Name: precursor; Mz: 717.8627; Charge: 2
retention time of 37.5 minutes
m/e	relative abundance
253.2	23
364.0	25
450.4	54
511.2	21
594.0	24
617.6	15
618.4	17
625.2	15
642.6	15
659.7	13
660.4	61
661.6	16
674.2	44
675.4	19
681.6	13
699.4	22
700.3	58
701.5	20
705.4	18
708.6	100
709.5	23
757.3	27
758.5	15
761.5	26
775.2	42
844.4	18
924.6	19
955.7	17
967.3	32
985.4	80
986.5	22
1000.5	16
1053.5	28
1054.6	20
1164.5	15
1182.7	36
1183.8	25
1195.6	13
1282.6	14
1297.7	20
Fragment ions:
ion	m/z
parent-H2O 2+	708.6
b(8)	985.4
y(6)	660.4
y(4)	450.4
b(5)	674.2
b(6)	775.2
y(10)	1182.7
y(9)	1053.5
b(6)-H2O	757.3
y(7)	761.5
y(10) isotope	1183.8
b(3)-H2O	364.0
b(2)	253.2
b(8) isotope	986.5
b(4)	511.2
y(11)	1297.7
y(9) isotope	1054.6
b(5) isotope	675.4
y(8)	924.6
b(6)-H2O isotope	758.5
y(10)-H2O	1164.5
b(11)	1282.6
b(10)	1195.6
First choice: HDEEYTPLPLSK[Label:13C(6)]
How sure: confident
Close rivals: -
PTMs: a heavy SILAC label on K12; Theoretical neutral mass: 1433.7134 Da; Explained intensity: 68%; Bond coverage: 9 of 11; Measured neutral mass: 1433.711 Da; Order taken from the database: P7-L8, P9-L10

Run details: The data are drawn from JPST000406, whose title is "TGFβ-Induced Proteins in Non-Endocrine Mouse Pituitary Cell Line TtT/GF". Sample from Mus musculus. Conditions of this sample: strain: TtT/GF; material: cultured cells; silac mix: vehicle (light) and TGFβ (heavy); fraction: fraction 4. Digestion enzyme: trypsin. The experiment used LTQ Orbitrap as its mass spectrometer. Fragment masses are of low resolution, good to about 0.5 m/z.